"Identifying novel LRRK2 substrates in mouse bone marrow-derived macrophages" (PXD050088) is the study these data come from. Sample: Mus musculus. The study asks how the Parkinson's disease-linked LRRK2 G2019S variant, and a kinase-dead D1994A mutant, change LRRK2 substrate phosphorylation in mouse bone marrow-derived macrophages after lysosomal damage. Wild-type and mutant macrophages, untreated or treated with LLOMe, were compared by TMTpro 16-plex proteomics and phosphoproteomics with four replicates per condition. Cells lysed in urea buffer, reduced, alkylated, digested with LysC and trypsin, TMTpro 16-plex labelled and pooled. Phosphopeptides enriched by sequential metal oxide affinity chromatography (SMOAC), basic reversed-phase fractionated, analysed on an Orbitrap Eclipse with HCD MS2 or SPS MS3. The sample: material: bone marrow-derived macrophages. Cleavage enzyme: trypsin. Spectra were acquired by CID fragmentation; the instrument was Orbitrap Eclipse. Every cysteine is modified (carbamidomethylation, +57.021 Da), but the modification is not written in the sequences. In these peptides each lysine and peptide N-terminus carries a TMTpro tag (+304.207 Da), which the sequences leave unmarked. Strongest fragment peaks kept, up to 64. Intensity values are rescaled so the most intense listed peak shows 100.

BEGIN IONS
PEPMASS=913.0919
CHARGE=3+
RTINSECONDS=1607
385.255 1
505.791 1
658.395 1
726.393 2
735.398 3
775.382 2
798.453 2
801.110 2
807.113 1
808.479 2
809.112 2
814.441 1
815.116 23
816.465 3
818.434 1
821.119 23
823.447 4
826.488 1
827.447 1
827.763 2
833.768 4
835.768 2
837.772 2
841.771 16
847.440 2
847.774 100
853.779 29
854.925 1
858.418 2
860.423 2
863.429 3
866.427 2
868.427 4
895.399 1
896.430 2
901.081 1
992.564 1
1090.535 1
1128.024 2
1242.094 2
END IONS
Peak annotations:
| m/z | ion |
|---|---|
| 385.26 | y3 |
| 658.40 | b4-H2O |
| 775.38 | b12-H3PO4++ |
| 808.48 | y7-H2O |
| 816.47 | b6-H3PO4 |
| 826.49 | y7 |
| 863.43 | y15-H3PO4++ |
| 896.43 | b6-H2O |
| 992.56 | y9-H3PO4 |
| 1090.54 | y9 |
| 1128.02 | b18-H3PO4++ |
Match: RGASAS[Phospho]PQGRQS[Phospho]PS[Phospho]PSTRPIR [very weak] / RGAS[Phospho]ASPQGRQS[Phospho]PS[Phospho]PSTRPIR [very weak] / RGAS[Phospho]AS[Phospho]PQGRQSPS[Phospho]PSTRPIR [very weak]
The site of the modification is ambiguous.
Measured neutral mass: 2736.254 Da